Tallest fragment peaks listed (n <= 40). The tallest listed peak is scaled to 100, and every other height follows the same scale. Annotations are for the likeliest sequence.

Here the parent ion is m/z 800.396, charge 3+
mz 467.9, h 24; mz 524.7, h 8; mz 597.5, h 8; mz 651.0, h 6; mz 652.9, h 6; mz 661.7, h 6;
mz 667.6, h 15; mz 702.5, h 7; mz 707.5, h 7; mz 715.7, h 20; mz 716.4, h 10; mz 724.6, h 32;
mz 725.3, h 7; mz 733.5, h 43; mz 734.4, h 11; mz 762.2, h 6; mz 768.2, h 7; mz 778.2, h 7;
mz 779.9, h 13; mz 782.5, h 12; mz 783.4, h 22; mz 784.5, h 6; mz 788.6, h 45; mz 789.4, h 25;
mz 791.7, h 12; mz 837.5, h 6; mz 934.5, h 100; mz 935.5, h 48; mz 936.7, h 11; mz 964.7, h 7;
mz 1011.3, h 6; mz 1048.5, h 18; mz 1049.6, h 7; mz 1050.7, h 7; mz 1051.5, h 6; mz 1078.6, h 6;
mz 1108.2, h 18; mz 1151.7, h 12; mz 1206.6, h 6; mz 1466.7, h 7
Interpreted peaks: 467.9 is y8++, 524.7 is y9++, 597.5 is b11++, 661.7 is y12++, 667.6 is b13-H2O++, 724.6 is b14-H2O++, 733.5 is b14++, 783.4 is b8-H2O, 784.5 is b8-H2O isotope, 837.5 is y7, 934.5 is y8, 935.5 is y8 isotope, 1048.5 is y9, 1049.6 is y9 isotope, 1078.6 is b10, 1206.6 is y11, 1466.7 is y13-H2O
Best candidate: VKVGNTSDNYDGTNPDFTITLK
Estimated confidence: 60%
Also possible: n/a
Precursor neutral mass: 2398.166 Da

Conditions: The study's record names Bathymodiolus thermophilus and Bathymodiolus azoricus. The sample: material: gill tissue. Cleaved with trypsin. Fragment m/z values are accurate only to about 0.5.